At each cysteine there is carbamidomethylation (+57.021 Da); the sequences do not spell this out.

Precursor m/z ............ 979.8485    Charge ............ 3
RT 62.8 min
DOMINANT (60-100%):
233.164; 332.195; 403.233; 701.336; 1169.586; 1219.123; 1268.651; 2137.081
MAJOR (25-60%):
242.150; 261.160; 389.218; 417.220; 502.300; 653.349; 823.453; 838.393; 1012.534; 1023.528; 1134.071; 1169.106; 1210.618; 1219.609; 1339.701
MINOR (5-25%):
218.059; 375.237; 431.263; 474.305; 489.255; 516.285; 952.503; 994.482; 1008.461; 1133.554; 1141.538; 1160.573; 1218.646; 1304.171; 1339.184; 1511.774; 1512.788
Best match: FIAAVVAENGSGPNVNKVFAEGIHVGGQR
Conf.: probable
Mods: none
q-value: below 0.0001
Protein: Profilin (SMACR_00958, A0A8S8ZRR2)
Protein's organism: Sordaria macrospora
Residues the ladder does not order: F1-I2, N9-F19, G22-I23, G26-R29
Peak annotations: 233.164 -> a2, 242.150 -> int AAV, 261.160 -> b2, 332.195 -> b3, 375.237 -> a4, 403.233 -> b4, 417.220 -> y4, 474.305 -> a5, 502.300 -> b5, 516.285 -> y5, 653.349 -> y6, 823.453 -> y8, 952.503 -> y9, 1023.528 -> y10, 1133.554 -> y22^2, 1160.573 -> y23-NH3^2, 1169.106 -> y23^2, 1339.184 -> y27^2, 2137.081 -> y21

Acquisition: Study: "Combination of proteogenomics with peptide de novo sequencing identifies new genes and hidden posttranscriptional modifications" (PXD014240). The analysed material came from Sordaria macrospora. Experimental condition: strain: R19027 (wild type); genotype: wild type; genome: PRJNA391581; material: mycelium; time: 7 days; medium: BMM liquid medium; method: trypsin digestion, pH 8. Enzymatic digestion was performed using trypsin.